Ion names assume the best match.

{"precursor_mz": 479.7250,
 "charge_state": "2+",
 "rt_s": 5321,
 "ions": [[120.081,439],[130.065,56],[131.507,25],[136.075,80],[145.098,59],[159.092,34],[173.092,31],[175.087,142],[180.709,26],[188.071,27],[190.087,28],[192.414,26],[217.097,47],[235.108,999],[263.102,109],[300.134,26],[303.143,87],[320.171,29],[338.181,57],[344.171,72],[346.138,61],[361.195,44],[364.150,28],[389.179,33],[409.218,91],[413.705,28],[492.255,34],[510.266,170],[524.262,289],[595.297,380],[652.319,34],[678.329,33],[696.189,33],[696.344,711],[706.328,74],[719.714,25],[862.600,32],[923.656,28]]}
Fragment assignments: y2 at 361.195; y3 at 524.262; y4 at 595.297; y5 at 696.344; b2 at 263.102; b3 at 364.150; y2-NH3 at 344.171; y5-H2O at 678.329; b3-H2O at 346.138; a2 at 235.108; int TA-CO at 145.098; int TA at 173.092; int YR at 320.171; int TAYR at 492.255; imm F at 120.081; imm Y at 136.075; imm W at 159.092
Assignment: DFTAYRW [fairly confident]
Modifications: none
Calculated monoisotopic mass: 957.4345 Da
Mass error: +1.0 ppm
Share of listed intensity explained: 76%
Cleavages seen: 4 of 6
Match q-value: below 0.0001
Source protein: Thrombospondin-1 (THBS1, P07996)
Location: 1104-1110
Residues whose order the peaks leave open: D1-F2, R6-W7

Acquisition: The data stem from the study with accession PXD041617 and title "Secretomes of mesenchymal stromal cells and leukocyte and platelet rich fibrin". This sample is of Homo sapiens origin. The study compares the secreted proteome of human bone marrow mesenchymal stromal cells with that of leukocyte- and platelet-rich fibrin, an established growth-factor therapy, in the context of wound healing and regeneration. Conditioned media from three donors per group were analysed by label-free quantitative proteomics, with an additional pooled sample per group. Experimental condition: material: L-PRF conditioned medium; extract: conditioned medium, 3 kDa ultrafiltration. Enzyme: trypsin. Instrument: LTQ Orbitrap Elite; fragmentation: HCD.